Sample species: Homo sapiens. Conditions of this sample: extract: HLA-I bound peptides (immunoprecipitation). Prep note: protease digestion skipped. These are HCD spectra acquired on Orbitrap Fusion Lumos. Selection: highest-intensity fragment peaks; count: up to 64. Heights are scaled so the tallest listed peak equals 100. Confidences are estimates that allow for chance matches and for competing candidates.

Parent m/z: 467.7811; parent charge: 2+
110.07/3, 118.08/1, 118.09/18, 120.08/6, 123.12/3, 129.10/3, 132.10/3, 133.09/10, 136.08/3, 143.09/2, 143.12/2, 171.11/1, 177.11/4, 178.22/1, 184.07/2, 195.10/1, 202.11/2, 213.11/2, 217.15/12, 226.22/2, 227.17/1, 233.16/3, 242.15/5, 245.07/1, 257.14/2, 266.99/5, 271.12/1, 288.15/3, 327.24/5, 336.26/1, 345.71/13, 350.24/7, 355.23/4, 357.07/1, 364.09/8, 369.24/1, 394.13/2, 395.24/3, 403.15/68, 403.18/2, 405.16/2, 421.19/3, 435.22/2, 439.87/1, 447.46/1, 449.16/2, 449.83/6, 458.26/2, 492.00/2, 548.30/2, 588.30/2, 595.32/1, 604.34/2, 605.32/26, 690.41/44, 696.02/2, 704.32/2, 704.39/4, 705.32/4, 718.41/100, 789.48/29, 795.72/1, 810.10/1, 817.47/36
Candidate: MRFLGLVV, probability 98%
Mods: none | Formula: C44H75N11O9S | Calculated monoisotopic mass: 933.5470 Da | Precursor error: +0.7 ppm | Explained intensity: 57% | Bond coverage: 6 of 7 | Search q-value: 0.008 | Protein match: Lysosomal acid lipase/cholesteryl ester hydrolase (LIPA, P38571) | Protein positions: 3-10 | Order taken from the database: M1-R2
Assignments: y1 (118.09), immonium F (120.08), LG-CO internal (143.12), LG internal (171.11), y2 (217.15), b2-NH3 (271.12), b2 (288.15), b3 (435.22), b4 (548.30), b5-NH3 (588.30), b5 (605.32), a6 (690.41), b6 (718.41), a7 (789.48), b7 (817.47)